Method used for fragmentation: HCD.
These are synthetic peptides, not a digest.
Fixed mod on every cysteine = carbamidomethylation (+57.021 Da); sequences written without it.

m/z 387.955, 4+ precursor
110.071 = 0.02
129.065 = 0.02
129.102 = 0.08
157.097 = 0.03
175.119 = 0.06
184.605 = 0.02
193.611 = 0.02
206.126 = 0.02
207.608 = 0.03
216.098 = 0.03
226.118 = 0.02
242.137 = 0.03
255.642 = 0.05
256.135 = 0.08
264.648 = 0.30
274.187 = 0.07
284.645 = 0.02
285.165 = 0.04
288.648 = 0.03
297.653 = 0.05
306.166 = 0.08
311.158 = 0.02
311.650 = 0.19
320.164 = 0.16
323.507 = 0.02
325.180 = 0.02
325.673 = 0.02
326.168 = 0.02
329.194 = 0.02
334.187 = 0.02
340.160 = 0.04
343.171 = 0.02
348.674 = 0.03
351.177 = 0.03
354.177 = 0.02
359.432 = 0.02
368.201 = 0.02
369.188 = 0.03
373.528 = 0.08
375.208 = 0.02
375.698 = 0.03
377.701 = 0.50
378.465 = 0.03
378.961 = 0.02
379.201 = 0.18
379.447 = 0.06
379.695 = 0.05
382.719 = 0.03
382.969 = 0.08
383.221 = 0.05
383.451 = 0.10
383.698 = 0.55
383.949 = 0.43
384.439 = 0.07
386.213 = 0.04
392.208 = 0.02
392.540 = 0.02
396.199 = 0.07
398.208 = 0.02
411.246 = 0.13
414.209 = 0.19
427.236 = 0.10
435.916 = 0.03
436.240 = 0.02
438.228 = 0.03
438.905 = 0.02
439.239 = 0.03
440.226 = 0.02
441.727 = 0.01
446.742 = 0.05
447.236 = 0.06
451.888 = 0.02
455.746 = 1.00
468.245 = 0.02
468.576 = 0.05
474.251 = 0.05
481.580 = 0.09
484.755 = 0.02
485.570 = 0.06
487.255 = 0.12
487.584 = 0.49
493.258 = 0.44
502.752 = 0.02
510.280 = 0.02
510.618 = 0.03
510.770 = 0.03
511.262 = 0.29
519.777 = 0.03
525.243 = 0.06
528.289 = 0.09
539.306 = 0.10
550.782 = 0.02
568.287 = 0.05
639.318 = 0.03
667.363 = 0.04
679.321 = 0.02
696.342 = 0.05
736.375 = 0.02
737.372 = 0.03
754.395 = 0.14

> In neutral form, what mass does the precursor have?
Using (m/z − 1.00728) × 4, the mass is 1547.791 Da.

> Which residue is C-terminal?
Residue: arginine (R).

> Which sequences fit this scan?
1. AGREPQGVSQQHVR, 99%

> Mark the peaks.
110.071 imm H
129.065 b2
129.102 internal-GV-CO
157.097 internal-GV
175.119 y1
206.126 y3++
207.608 b4++
216.098 internal-SQ
226.118 internal-PQ
256.135 b5++
274.187 y2
285.165 b3
311.158 b6-H2O++
311.650 b6-NH3++
320.164 b6++
325.673 y5-NH3++
334.187 y5++
340.160 b7-NH3++
343.171 internal-GRE
348.674 b7++
369.188 y6-NH3++
377.701 y6++
379.201 y10+++
383.451 prec-H2O++++
383.698 prec-NH3++++
383.949 prec-NH3++++ isotope
386.213 a4
396.199 b4-H2O
398.208 b8++
411.246 y3
414.209 b4
427.236 y7++
440.226 internal-GREP
441.727 b9++
446.742 y8-H2O++
447.236 y8-NH3++
455.746 y8++
474.251 y12+++
493.258 y13+++
510.770 y9-H2O++
511.262 b5
519.777 y9++
539.306 y4
639.318 b6
667.363 y5
679.321 b7-NH3
696.342 b7
737.372 y6-NH3
754.395 y6

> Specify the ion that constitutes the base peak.
m/z 455.746 is assigned as y8++, that is, the last 8 residues (GVSQQHVR), charge 2+.

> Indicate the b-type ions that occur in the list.
b2, b3, b4, b5, b6, b7, b8 and b9.

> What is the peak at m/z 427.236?
That peak, m/z 427.236, is y7++: the last 7 residues (VSQQHVR), charge 2+.